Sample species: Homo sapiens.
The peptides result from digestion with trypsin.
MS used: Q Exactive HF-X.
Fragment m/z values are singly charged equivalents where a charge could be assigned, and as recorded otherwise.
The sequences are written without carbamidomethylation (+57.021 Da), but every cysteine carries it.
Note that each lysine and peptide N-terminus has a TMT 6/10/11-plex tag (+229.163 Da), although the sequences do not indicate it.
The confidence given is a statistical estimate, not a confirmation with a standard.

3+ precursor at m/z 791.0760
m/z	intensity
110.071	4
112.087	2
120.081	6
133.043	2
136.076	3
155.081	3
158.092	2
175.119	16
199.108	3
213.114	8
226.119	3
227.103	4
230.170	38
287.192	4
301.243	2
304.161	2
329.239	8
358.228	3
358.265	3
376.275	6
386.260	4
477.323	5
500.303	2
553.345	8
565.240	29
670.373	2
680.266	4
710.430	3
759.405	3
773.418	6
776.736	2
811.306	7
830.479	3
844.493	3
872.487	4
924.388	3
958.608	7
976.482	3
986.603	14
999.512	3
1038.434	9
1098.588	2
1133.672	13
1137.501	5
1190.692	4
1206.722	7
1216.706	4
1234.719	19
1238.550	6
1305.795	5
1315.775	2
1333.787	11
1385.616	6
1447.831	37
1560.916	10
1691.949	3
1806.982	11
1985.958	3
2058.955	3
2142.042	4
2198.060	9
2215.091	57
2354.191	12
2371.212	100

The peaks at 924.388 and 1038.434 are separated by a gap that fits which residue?
The gap amounts to 114.046; the matching residue is asparagine (N) at residue mass 114.043.

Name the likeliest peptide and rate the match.
1) GVNKEFTVNIMDTCER (confidence 0.99)

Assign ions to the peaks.
immonium R-NH3 112.087 | immonium F 120.081 | immonium C(cam) 133.043 | y_1-NH3 158.092 | y_1 175.119 | intact tag 230.170 | b_1 287.192 | y_2 304.161 | a_2 358.265 | b_2 386.260 | b_3 500.303 | y_4 565.240 | y_5 680.266 | y_6 811.306 | y_7 924.388 | a_5 958.608 | b_5 986.603 | y_8 1038.434 | b_6 1133.672 | y_9 1137.501 | a_7 1206.722 | b_7-H2O 1216.706 | b_7 1234.719 | y_10 1238.550 | a_8 1305.795 | b_8-H2O 1315.775 | b_8 1333.787 | y_11 1385.616 | b_9 1447.831 | b_10 1560.916 | b_11 1691.949 | b_12 1806.982 | y_14 1985.958 | p 2371.212

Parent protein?
DnaJ homolog subfamily A member 3, mitochondrial (DNAJA3, Q96EY1), residues 223 to 238.

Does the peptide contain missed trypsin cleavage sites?
Total missed: 1 (after K4).

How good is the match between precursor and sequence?
The theoretical m/z is 791.0765, which gives an error of -0.7 ppm.